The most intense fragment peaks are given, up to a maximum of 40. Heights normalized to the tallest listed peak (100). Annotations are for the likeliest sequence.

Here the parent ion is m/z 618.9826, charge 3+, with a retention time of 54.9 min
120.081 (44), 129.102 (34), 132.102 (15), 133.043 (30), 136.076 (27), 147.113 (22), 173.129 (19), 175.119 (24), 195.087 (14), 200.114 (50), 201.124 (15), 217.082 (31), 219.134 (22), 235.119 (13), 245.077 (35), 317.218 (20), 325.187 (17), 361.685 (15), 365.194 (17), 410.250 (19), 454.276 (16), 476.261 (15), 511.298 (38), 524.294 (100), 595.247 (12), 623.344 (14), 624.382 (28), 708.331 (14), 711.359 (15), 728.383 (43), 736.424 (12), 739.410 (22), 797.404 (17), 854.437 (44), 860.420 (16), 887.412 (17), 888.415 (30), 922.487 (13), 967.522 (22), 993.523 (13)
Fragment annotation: b4 524.294; b1 200.114; y8 854.437; Imm-F 120.081; b6 728.383; y5 511.298; y1-H2O 129.102; b7 888.415; Imm-C(cam) 133.043; y6 624.382; y1 147.113; y9 967.522; y7 739.410; y3 317.218; b3 410.250; PLN internal 325.187; IGHG internal 365.194; y4 454.276; a7 860.420; b6-NH3 711.359; GH internal 195.087
Candidates, best first:
- (+43.01)-RPLNFGC(+57.02)LDDIGHGIK (confidence 99%)
Mods: carbamylation on the N-terminus and carbamidomethylation on C7; Elemental formula: C80H127N25O24S; Monoisotopic mass: 1853.9207 Da; Mass error: +2.9 ppm; Share of listed intensity explained: 65%; Protein match: ABI gene family member 3 (ABI3, Q9P2A4); Position in protein: 139-154; Protein's organism: Homo sapiens; Measured neutral mass: 1853.926 Da; Order not shown by the fragments: P2-L3, F5-G6, G14-I15

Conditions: The sample is from Homo sapiens. Experimental condition: clinical group: histologically normal; time: adult; material: monocytes; extract: basic reversed-phase peptide fractionation; method: basic reversed-phase fractionation, LTQ Orbitrap Elite; fraction: 23. The proteins had been digested by trypsin. Fragmentation = HCD.